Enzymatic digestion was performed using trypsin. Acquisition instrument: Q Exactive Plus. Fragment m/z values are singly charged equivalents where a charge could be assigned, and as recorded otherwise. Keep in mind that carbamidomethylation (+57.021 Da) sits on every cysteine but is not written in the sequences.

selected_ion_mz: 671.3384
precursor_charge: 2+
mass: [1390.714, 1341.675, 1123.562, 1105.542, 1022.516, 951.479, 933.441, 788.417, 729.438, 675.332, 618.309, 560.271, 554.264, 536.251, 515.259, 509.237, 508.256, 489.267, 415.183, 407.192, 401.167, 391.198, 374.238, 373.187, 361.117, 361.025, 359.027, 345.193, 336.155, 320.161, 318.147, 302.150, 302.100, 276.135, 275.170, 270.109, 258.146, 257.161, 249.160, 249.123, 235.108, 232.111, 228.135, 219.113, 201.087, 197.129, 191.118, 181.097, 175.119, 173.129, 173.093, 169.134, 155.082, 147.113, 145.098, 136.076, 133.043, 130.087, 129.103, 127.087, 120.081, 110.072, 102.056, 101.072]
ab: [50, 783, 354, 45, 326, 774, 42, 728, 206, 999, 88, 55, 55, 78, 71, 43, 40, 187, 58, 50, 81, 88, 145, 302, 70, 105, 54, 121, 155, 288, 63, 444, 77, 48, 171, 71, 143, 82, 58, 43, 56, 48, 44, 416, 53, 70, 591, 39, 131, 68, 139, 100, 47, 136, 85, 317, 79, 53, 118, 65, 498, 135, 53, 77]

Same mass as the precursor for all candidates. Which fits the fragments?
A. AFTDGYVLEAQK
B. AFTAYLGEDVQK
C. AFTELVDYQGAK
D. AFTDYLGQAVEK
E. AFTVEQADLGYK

It is B, AFTAYLGEDVQK.

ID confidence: 99%
Fragment ions: 101.072 (imm. Q); 102.056 (imm. E); 120.081 (imm. F); 129.103 (y1-18); 130.087 (y1-17); 136.076 (imm. Y); 145.098 (TA-28 internal); 147.113 (y1); 155.082 (TA-18 internal); 173.093 (TA internal); 191.118 (a2); 219.113 (b2); 228.135 (VQ internal); 235.108 (AY internal); 249.123 (FT internal); 257.161 (y2-18); 258.146 (y2-17); 275.170 (y2); 302.100 (GED internal); 302.150 (b3-18); 318.147 (TAY-18 internal); 320.161 (b3); 336.155 (TAY internal); 373.187 (b4-18); 374.238 (y3); 391.198 (b4); 401.167 (GEDV internal); 415.183 (LGED internal); 489.267 (y4); 536.251 (b5-18); 554.264 (b5); 618.309 (y5); 675.332 (y6); 788.417 (y7); 951.479 (y8); 1022.516 (y9); 1123.562 (y10); 1341.675 (p)